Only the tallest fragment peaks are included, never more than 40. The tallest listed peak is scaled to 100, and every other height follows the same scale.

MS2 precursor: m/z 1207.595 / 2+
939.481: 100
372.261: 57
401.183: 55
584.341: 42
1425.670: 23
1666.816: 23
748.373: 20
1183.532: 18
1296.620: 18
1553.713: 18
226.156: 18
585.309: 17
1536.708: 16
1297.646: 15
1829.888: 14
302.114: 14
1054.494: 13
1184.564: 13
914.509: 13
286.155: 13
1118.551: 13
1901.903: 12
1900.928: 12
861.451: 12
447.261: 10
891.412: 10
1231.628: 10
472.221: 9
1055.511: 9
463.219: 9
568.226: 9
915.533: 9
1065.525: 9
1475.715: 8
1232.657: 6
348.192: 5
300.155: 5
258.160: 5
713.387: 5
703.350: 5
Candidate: VWDIAYLQEIEDPEEPDPKK
Reliability: 99%
Other candidates: none found
Modified residues: none
Formula: C110H164N24O37
Theoretical neutral mass: 2413.1689 Da
Organism: Homo sapiens
Observed mass: 2413.175 Da
Ions assigned: 226.156 -> internal PK, 258.160 -> a2, 286.155 -> b2, 300.155 -> internal DIA, 302.114 -> internal WD, 348.192 -> internal IAY, 372.261 -> y3, 401.183 -> b3, 463.219 -> internal DIAY, 568.226 -> internal PEEPD, 584.341 -> y5, 585.309 -> b5, 713.387 -> y6, 748.373 -> b6, 861.451 -> b7, 939.481 -> y8, 1054.494 -> y9, 1118.551 -> b9, 1183.532 -> y10, 1231.628 -> b10, 1296.620 -> y11, 1425.670 -> y12, 1475.715 -> b12, 1536.708 -> y13-NH3, 1553.713 -> y13, 1666.816 -> y14, 1829.888 -> y15, 1900.928 -> y16

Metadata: This sample is of Homo sapiens origin. Digestion: trypsin. The technique used to fragment the peptides was HCD.